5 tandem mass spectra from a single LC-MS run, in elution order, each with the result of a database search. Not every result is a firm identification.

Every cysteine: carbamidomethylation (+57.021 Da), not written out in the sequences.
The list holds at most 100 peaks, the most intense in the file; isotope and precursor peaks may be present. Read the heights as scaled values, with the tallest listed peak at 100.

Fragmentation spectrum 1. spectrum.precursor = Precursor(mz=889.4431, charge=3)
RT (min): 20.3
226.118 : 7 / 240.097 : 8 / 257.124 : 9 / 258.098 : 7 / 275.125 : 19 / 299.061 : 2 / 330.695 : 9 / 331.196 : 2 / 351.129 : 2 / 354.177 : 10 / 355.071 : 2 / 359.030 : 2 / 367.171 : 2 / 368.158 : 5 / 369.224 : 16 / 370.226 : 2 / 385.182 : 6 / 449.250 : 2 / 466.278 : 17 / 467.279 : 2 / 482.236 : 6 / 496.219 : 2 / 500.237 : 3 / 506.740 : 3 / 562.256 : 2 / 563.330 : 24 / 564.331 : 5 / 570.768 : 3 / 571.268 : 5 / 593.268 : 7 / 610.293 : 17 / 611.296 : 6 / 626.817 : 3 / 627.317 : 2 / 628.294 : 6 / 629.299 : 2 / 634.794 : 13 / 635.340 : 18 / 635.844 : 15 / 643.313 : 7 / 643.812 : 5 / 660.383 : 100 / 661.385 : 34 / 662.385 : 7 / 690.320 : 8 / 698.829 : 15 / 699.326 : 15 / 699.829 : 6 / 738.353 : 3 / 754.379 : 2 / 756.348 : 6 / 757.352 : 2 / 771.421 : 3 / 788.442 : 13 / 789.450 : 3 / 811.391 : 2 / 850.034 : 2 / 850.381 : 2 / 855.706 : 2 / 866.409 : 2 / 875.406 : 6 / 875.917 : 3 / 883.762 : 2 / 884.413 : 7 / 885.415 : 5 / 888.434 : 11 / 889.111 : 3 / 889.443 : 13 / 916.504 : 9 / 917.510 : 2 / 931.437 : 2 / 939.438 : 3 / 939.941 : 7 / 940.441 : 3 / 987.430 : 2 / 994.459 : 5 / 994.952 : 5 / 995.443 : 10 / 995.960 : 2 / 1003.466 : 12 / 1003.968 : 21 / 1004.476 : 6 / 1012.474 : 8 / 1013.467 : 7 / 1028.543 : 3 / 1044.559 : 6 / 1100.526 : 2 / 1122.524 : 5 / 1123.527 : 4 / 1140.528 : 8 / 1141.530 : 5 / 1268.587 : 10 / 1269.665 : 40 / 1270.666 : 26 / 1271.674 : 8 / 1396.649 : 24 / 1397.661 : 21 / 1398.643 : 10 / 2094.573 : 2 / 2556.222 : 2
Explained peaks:
ion	m/z
y3	369.224
y4	466.278
y5	563.330
y6	660.383
y6^2+	330.695
y7	788.442
y8	916.504
y9	1044.559
y11	1269.665
y11^2+	635.340
b2	275.125
b4	500.237
b5	628.294
b6	756.348
b7	884.413
b8	1012.474
b8^2+	506.740
b9	1140.528
b9^2+	570.768
b10	1268.587
b10^2+	634.794
b11	1396.649
b11^2+	698.829
b13^2+	811.391
b14^2+	875.406
b15^2+	939.438
b16^2+	1003.466
b18^2+	1100.526
y4-17	449.250
y7-17	771.421
y11-17^2+	626.817
b7-18	866.409
b8-18	994.459
b8-17	995.443
b9-18	1122.524
b9-17^2+	562.256
b11-17^2+	690.320
precursor^3+	889.111
int. PQ	226.118
int. QQ	257.124
int. PQQ	354.177
int. QQQ	385.182
int. PQQQ	482.236
int. PQQQQ	610.293
int. PQQQQQ	738.353
y6^2+ isotope	331.196
y3 isotope	370.226
y4 isotope	467.279
y5 isotope	564.331
b9^2+ isotope	571.268
int. PQQQQ isotope	611.296
y11-17^2+ isotope	627.317
b5 isotope	629.299
y11^2+ isotope	635.844
y6 isotope	661.385
y6 2nd isotope	662.385
b11^2+ isotope	699.326
b11^2+ 2nd isotope	699.829
b6 isotope	757.352
y7 isotope	789.450
b7 isotope	885.415
precursor^3+ isotope	889.443
y8 isotope	917.510
b15^2+ isotope	939.941
b15^2+ 2nd isotope	940.441
b16^2+ isotope	1003.968
b16^2+ 2nd isotope	1004.476
b9-18 isotope	1123.527
b9 isotope	1141.530
y11 isotope	1270.666
y11 2nd isotope	1271.674
b11 isotope	1397.661
Rank 1: HHPQQQQQQQQPQQQQPPPPPR selected as M+1
P(correct): 0.90
Bonds covered: 16 of 21; Source protein: H2.0-like homeobox protein (HLX, Q14774); Residues: 122-143

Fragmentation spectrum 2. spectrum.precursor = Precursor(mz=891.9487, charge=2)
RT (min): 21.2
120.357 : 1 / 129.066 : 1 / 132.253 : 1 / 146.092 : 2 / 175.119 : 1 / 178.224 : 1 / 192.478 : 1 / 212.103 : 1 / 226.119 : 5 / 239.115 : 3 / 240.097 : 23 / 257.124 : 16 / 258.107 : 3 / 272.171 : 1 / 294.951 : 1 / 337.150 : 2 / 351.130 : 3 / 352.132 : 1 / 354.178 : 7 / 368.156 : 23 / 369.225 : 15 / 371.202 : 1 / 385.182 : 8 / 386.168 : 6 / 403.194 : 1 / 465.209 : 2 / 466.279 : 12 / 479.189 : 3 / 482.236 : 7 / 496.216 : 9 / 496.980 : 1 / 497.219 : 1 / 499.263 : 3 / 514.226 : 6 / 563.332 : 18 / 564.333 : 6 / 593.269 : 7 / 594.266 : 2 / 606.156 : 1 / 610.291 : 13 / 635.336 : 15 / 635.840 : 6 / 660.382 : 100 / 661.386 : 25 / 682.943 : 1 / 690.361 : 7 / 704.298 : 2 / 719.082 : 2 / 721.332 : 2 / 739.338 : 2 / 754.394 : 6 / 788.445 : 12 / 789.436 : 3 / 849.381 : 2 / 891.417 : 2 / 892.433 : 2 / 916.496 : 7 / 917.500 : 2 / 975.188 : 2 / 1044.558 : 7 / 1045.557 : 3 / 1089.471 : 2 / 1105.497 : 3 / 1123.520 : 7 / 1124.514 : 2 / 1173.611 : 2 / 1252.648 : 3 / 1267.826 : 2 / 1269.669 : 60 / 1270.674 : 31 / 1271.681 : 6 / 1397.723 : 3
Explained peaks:
ion	m/z
y1	175.119
y2	272.171
y3	369.225
y4	466.279
y5	563.332
y6	660.382
y7	788.445
y8	916.496
y9	1044.558
y11	1269.669
y11^2+	635.336
y12	1397.723
b2	257.124
b3	386.168
b4	514.226
b6	739.338
b9	1123.520
y11-17	1252.648
b2-18	239.115
b2-17	240.097
b3-18	368.156
b4-18	496.216
b5-18	593.269
b6-18	721.332
b7-18	849.381
b9-18	1105.497
int. QP	226.119
int. QQ(+0.98)	258.107
int. QPQ	354.178
int. QQQ	385.182
int. QPQQ	482.236
int. PQQQQ	610.291
b4-18 isotope	497.219
y5 isotope	564.333
y11^2+ isotope	635.840
y6 isotope	661.386
y8 isotope	917.500
y9 isotope	1045.557
b9 isotope	1124.514
y11 isotope	1270.674
y11 2nd isotope	1271.681
Rank 1: QQQ(+0.98)QPQQQQPPPPPR
P(correct): 0.75
Other candidates: QQQQ(+0.98)PQQQQPPPPPR, 0.10; Q(+0.98)QQQPQQQQPPPPPR, 0.05
These differ only in where the modification sits.
Source protein: H2.0-like homeobox protein (HLX, Q14774); Residues: 129-143

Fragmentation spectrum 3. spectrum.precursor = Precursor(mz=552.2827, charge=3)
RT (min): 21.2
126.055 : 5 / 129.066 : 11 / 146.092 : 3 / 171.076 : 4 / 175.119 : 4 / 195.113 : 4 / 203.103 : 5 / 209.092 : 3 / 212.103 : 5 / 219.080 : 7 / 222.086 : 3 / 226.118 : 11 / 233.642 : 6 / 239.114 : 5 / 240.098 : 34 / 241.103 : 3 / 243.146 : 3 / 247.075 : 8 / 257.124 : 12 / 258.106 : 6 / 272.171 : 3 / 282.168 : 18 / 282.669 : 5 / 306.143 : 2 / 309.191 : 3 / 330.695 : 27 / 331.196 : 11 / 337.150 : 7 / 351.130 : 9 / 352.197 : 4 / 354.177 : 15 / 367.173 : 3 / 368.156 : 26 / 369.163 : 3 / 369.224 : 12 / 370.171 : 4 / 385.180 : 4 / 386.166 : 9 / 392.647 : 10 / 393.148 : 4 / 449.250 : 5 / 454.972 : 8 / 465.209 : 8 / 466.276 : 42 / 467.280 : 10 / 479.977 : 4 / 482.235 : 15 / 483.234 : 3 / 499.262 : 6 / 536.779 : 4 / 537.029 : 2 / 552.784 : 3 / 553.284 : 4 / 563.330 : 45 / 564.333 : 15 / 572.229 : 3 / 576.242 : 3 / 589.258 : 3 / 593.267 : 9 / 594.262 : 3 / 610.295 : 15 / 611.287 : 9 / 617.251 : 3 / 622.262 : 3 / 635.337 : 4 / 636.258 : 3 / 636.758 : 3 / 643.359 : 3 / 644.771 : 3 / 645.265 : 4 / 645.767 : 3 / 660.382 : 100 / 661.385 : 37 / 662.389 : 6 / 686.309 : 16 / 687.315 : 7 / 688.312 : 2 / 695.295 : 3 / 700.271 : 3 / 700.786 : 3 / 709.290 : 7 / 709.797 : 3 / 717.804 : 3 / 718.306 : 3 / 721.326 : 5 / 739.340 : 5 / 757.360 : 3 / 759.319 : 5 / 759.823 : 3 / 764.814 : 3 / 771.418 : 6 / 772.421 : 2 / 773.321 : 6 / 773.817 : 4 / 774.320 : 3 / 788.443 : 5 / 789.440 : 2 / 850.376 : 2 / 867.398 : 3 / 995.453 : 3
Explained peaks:
ion	m/z
y1	175.119
y2	272.171
y3	369.224
y4	466.276
y4^2+	233.642
y5	563.330
y5^2+	282.168
y6	660.382
y6^2+	330.695
y7	788.443
b2	257.124
b3	385.180
b4	482.235
b6	739.340
b7	867.398
b8	995.453
y3-17	352.197
y4-17	449.250
y6-17	643.359
y7-17	771.418
b2-18	239.114
b2-17	240.098
b3-18	367.173
b3-17	368.156
b4-17	465.209
b5-18	593.267
b6-18	721.326
b7-17	850.376
int. PP	195.113
int. QP	226.118
int. Q(+0.98)Q	258.106
int. QQP	354.177
int. Q(+0.98)QQ	386.166
b2-17 isotope	241.103
y5^2+ isotope	282.669
y6^2+ isotope	331.196
b3-17 isotope	369.163
y4 isotope	467.280
b4 isotope	483.234
y5 isotope	564.333
y6 isotope	661.385
y6 2nd isotope	662.389
y7-17 isotope	772.421
Rank 1: QQQPQ(+0.98)QQQPPPPPR
P(correct): 0.50
Other candidates: QQQPQQ(+0.98)QQPPPPPR, 0.30; QQQ(+0.98)PQQQQPPPPPR, 0.15
These differ only in where the modification sits.
Source protein: H2.0-like homeobox protein (HLX, Q14774); Residues: 130-143

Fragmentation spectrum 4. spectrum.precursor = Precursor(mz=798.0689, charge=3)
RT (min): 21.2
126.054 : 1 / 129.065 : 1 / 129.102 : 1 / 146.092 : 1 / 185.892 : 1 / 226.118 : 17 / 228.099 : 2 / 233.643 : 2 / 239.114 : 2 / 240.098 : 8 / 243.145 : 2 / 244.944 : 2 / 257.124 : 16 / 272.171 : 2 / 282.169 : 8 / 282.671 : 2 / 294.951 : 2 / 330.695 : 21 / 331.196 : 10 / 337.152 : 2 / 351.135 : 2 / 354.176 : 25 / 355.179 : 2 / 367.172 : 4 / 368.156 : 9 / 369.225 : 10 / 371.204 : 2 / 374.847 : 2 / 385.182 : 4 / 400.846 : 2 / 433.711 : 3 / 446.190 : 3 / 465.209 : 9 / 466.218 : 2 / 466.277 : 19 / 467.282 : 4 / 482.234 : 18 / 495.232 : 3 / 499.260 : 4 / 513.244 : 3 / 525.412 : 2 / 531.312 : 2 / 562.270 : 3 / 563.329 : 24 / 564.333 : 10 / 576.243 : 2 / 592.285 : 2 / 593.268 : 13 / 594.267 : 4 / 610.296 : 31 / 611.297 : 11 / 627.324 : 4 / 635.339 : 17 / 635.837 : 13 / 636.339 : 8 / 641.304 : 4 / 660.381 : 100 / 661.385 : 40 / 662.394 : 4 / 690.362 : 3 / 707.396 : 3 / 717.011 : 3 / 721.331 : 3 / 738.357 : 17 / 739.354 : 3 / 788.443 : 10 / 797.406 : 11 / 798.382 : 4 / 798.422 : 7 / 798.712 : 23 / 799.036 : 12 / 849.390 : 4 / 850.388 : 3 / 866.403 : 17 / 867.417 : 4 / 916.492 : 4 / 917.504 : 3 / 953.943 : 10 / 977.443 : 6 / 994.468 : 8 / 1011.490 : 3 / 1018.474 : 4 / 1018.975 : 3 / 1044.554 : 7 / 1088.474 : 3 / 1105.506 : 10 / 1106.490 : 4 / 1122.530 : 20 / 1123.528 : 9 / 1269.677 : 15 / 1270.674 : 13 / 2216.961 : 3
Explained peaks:
ion	m/z
y2	272.171
y3	369.225
y4	466.277
y4^2+	233.643
y5	563.329
y5^2+	282.169
y6	660.381
y6^2+	330.695
y7	788.443
y8	916.492
y9	1044.554
y11	1269.677
y11^2+	635.339
b2	226.118
b3	354.176
b4	482.234
b5	610.296
b6	738.357
b7	866.403
b8	994.468
b9	1122.530
b3-17	337.152
b4-17	465.209
b5-18	592.285
b5-17	593.268
b6-17	721.331
b7-17	849.390
b8-17	977.443
b9-17	1105.506
int. QQ	257.124
int. QQQ	385.182
int. QQQQ	513.244
y5^2+ isotope	282.671
y6^2+ isotope	331.196
b3 isotope	355.179
y4 isotope	467.282
y5 isotope	564.333
b5-17 isotope	594.267
b5 isotope	611.297
y11^2+ isotope	635.837
y11^2+ 2nd isotope	636.339
y6 isotope	661.385
y6 2nd isotope	662.394
b6 isotope	739.354
b7-17 isotope	850.388
y8 isotope	917.504
b9 isotope	1123.528
y11 isotope	1270.674
Rank 1: PQQQQQQQQPQQQQPPPPPR selected as M+1
P(correct): 0.90
Bonds covered: 16 of 19; Source protein: H2.0-like homeobox protein (HLX, Q14774); Residues: 124-143

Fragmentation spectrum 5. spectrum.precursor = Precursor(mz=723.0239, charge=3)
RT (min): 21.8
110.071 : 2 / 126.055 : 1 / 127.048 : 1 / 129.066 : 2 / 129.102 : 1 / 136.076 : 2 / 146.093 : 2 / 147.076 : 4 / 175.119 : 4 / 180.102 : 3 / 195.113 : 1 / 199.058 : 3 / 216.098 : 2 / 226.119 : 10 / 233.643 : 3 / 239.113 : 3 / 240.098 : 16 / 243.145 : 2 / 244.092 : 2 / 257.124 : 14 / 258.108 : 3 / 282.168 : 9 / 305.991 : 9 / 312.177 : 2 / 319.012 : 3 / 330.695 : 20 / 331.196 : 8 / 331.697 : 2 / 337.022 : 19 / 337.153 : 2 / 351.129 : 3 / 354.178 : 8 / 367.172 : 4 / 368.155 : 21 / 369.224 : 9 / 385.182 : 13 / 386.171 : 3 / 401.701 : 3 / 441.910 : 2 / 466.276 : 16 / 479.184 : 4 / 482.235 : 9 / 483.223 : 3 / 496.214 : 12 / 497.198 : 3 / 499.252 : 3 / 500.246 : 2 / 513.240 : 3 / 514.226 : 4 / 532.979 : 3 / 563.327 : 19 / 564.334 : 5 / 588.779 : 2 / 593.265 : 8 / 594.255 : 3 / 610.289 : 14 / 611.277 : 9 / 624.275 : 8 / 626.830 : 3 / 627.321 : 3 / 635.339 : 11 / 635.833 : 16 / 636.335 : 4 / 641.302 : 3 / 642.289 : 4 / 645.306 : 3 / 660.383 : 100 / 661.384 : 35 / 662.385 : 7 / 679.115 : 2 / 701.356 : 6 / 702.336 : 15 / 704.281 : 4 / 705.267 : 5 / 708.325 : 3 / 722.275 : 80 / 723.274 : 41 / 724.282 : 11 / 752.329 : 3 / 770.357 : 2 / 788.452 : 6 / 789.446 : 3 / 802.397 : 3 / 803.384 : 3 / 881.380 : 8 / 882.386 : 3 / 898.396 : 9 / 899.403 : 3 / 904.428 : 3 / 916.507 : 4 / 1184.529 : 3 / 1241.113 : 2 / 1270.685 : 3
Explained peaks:
ion	m/z
y1	175.119
y3	369.224
y4	466.276
y4^2+	233.643
y5	563.327
y5^2+	282.168
y6	660.383
y6^2+	330.695
y7	788.452
y8	916.507
y11^2+	635.339
b2	257.124
b3	385.182
b4	514.226
b5	642.289
b7	898.396
y11-17^2+	626.830
b2-18	239.113
b2-17	240.098
b3-18	367.172
b3-17	368.155
b4-18	496.214
b4-17	497.198
b5-18	624.275
b6-18	752.329
b7-17	881.380
int. PP	195.113
int. QP	226.119
int. QQ(+0.98)	258.108
int. QQP	354.178
int. QQQP	482.235
int. QQQQ	513.240
int. PQQQQ	610.289
y6^2+ isotope	331.196
y6^2+ 2nd isotope	331.697
y5 isotope	564.334
y6 isotope	661.384
y6 2nd isotope	662.385
b7-17 isotope	882.386
b7 isotope	899.403
Rank 1: QQQQ(+0.98)QQQPQQQQPPPPPR
P(correct): 0.65
Other candidates: QQQQQQQ(+0.98)PQQQQPPPPPR, 0.15; QQQQQQ(+0.98)QPQQQQPPPPPR, 0.10
These differ only in where the modification sits.
Source protein: H2.0-like homeobox protein (HLX, Q14774); Residues: 126-143

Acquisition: Derived from Homo sapiens. The method of fragmentation was HCD.